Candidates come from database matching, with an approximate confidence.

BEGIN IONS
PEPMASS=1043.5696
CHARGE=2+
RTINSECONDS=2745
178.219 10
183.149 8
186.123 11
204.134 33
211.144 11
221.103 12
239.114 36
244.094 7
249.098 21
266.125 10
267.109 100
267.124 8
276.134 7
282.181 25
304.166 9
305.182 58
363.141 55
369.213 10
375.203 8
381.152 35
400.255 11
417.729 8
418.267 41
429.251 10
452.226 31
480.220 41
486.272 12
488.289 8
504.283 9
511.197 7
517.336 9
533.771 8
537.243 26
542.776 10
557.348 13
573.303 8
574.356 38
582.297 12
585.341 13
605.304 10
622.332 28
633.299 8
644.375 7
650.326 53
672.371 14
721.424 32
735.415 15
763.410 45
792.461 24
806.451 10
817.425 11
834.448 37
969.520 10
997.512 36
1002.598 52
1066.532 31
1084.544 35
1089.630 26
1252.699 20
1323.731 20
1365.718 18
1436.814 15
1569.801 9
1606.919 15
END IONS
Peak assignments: 204.134 (y2 +GK), 305.182 (y3 +T), 418.267 (y4 +L), 517.336 (y5 +V), 574.356 (y6 +G), 721.424 (y7 +F), 792.461 (y8 +A), 1002.598 (y10 +PL), 1089.630 (y11 +S), 1252.699 (y12 +Y), 1323.731 (y13 +A), 1436.814 (y14 +L), 1606.919 (y16 +GL), 267.109 (b2 +HE), 381.152 (b3 +N), 480.220 (b4 +V), 537.243 (b5 +G), 650.326 (b6 +L), 763.410 (b7 +L), 834.448 (b8 +A), 997.512 (b9 +Y), 1084.544 (b10 +S), 542.776 (b10^2+), 1365.718 (b13 +PLA), 1569.801 (b15 +FG), 186.123 (y2-H2O), 400.255 (y4-H2O), 249.098 (b2-H2O), 363.141 (b3-H2O), 633.299 (b6-NH3), 817.425 (b8-NH3), 1066.532 (b10-H2O), 533.771 (b10-H2O^2+), 582.297 (b11-H2O^2+), 239.114 (a2), 452.226 (a4), 622.332 (a6), 735.415 (a7), 806.451 (a8), 969.520 (a9), 183.149 (internal PL-CO), 211.144 (internal PL), 244.094 (internal EN), 276.134 (internal AFG), 282.181 (internal PLA), 304.166 (internal FGV), 369.213 (internal SPLA), 375.203 (internal AFGV), 429.251 (internal PLAF), 486.272 (internal PLAFG), 585.341 (internal PLAFGV)
Suggested sequence: HENVGLLAYSPLAFGVLTGK
Certainty: confident
Mods: none
Molecular formula: C97H152N24O27
Theoretical neutral mass: 2085.1259 Da
Share of listed intensity explained: 91%
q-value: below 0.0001
Protein's organism: Flavobacterium johnsoniae

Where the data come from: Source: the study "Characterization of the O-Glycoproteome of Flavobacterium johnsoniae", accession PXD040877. Derived from Flavobacterium johnsoniae UW101. Sample conditions: strain: UW101; extract: SDS-PAGE gel bands, trypsin digest. Enzymatic digestion was performed using trypsin. Which instrument? Orbitrap Fusion Lumos.